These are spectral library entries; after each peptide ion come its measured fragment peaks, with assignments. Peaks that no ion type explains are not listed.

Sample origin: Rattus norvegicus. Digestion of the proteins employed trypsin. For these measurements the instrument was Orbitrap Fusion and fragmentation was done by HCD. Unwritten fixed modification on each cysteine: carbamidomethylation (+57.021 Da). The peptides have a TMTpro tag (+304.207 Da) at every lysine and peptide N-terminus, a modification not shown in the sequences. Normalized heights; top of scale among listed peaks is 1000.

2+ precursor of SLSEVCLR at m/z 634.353
157.1082|48[y1-H2O]  158.0923|207[y1-NH3]  175.1189|1000[y1]
271.1764|174[y2-NH3]  288.2030|223[y2]  305.2143|278[tag ion]
316.1503|67[SEV internal]  330.1656|60[y5-NH3++]  364.2516|57[a1]
392.2464|296[b1]  431.2069|303[y3-NH3]  448.2335|128[y3]
476.1809|39[SEVC internal]  477.3353|34[a2]  505.3304|152[b2]
530.2748|71[y4-NH3]  547.3018|604[y4]  564.3654|40[a3]
574.3515|94[b3-H2O]  592.3621|170[b3]  625.3480|68[prec-H2O++]
676.3441|51[y5]  693.4095|102[a4]  703.3951|80[b4-H2O]
721.4049|776[b4]  763.3767|133[y6]  792.4783|53[a5]
820.4731|386[b5]  876.4604|140[y7]  952.5092|65[a6]
980.5037|204[b6]
Posterior probability: 0.99

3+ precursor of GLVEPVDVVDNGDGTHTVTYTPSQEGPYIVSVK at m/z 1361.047
221.1031|30[TH-H2O internal]  233.1283|52[PY-CO internal]  239.1137|82[TH internal]
261.1230|47[PY internal]  295.1400|46[PSQ-H2O internal]  296.1353|33[GTH internal]
305.2142|165[tag ion]  312.1552|160[PVD internal]  313.1503|42[PSQ internal]
318.1445|51[GPY internal]  334.2408|28[a1]  362.2356|336[b1]
397.1824|41[GTHT internal]  411.2232|49[PVDV internal]  414.1982|31[TPSQ internal]
431.2288|38[GPYI internal]  442.1930|91[PSQE internal]  447.3247|172[a2]
451.3196|866[y1]  475.3196|574[b2]  499.2139|37[PSQEG internal]
546.3932|138[a3]  550.3879|282[y2]  574.3879|648[b3]
625.3182|33[PVDVVD internal]  637.4197|778[y3]  675.4354|110[a4]
703.4305|1000[b4]  736.4883|452[y4]  800.4845|38[b5]
849.5717|99[y5]  871.5560|42[a6]  899.5511|120[b6]
945.9797|41[b16-H2O++]  954.9822|81[b16++]  955.4843|117[b16++ 13C]
996.5020|85[b17-H2O++]  997.0027|170[b17-NH3++]  1005.5068|76[b17++]
1006.0093|152[b17++ 13C]  1012.6367|28[y6]  1014.5786|315[b7]
1046.0369|36[b18-H2O++]  1046.5364|98[b18-NH3++]  1096.5604|89[b19-H2O++]
1097.0615|142[b19-NH3++]  1109.6874|111[y7]  1113.6467|72[b8]
1114.6497|89[b8 13C]  1166.7102|147[y8]  1212.7147|86[b9]
1228.6174|28[b21-H2O++]  1229.1172|76[b21-NH3++]  1295.7520|39[y9]
1296.7531|45[y9 13C]  1327.7428|70[b10]  1328.7457|77[b10 13C]
1441.7909|28[b11]  1607.8944|89[y12]  1608.8971|116[y12 13C]
1613.8282|54[b13]
Posterior probability: 0.99

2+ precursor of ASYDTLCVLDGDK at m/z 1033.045
305.2143|573[tag ion]  348.2565|246[a1]  376.2515|501[b1]
435.2895|33[a2]  451.3197|1000[y1]  463.2834|319[b2]
548.3354|40[y2-H2O]  566.3464|153[y2]  598.3516|96[a3]
623.3681|689[y3]  626.3462|115[b3]  738.3945|242[y4]
741.3732|446[b4]  824.4072|38[b5-H2O]  842.4216|262[b5]
851.4790|206[y5]  927.5114|62[a6]  950.5485|53[y6]
955.5038|164[b6]  1024.5303|101[prec-NH3++]  1087.5393|43[a7]
1110.5767|132[y7]  1115.5347|175[b7]  1214.6040|69[b8]
1215.6052|99[b8 13C]  1324.7134|33[y9]  1442.7123|80[b10]
1443.7179|97[b10 13C]
Posterior probability: 0.99

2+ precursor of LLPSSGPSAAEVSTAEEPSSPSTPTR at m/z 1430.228
175.1189|35[y1]  185.0921|12[PS internal]  298.1755|14[LPS internal]
305.2141|165[tag ion]  327.1648|15[PSAA internal]  356.1924|40[y3-NH3]
373.2188|55[y3]  390.3033|311[a1]  418.2981|1000[b1]
456.2084|19[PSAAE internal]  474.2665|33[y4]  503.3876|64[a2]
531.3820|793[b2]  555.2765|21[PSAAEV internal]  641.3248|19[y6-NH3]
658.3508|132[y6]  715.4664|52[b4]  745.3830|43[y7]
784.4885|21[b5-H2O]  802.4984|37[b5]  832.4137|17[y8]
859.5182|55[b6]  929.4675|287[y9]  1043.6007|20[b8]
1058.5094|79[y10]  1165.0424|34[y24++]  1185.6770|21[b10]
1258.5918|25[y12]  1314.7213|35[b11]  1359.6425|20[y13]
1421.2308|25[prec-H2O++]  1446.6672|58[y14]  1545.7388|39[y15]
1674.7756|23[y16]  1745.8203|30[y17]
Posterior probability: 0.99

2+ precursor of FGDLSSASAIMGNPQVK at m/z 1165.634
198.1233|23[PQ-CO internal]  226.1184|170[PQ internal]  245.1318|32[IM internal]
303.1123|42[MGN internal]  305.2142|277[tag ion]  325.1864|82[PQV internal]
340.1617|21[NPQ internal]  424.2876|120[a1]  451.3195|700[y1]
452.2824|319[b1]  509.3042|86[b2]  550.3879|390[y2]
624.3304|731[b3]  661.4184|35[y3-NH3]  678.4460|81[y3]
737.4147|193[b4]  757.4876|47[y4-H2O]  775.4987|1000[y4]
796.4495|33[a5]  824.4465|241[b5]  883.4843|40[a6]
889.5417|100[y5]  893.4678|54[b6-H2O]  911.4785|121[b6]
946.5630|156[y6]  954.5240|30[a7]  964.5038|71[b7-H2O]
982.5146|135[b7]  1051.5350|67[b8-H2O]  1069.5470|168[b8]
1077.6021|140[y7]  1112.5896|50[a9]  1122.5736|149[b9-H2O]
1140.5836|189[b9]  1225.6688|25[a10]  1253.6663|151[b10]
1348.7556|39[y10]  1384.7118|44[b11]  1385.7118|63[b11 13C]
1441.7261|36[b12]  1442.7354|40[b12 13C]  1555.7711|55[b13]
1556.7731|79[b13 13C]
Posterior probability: 0.99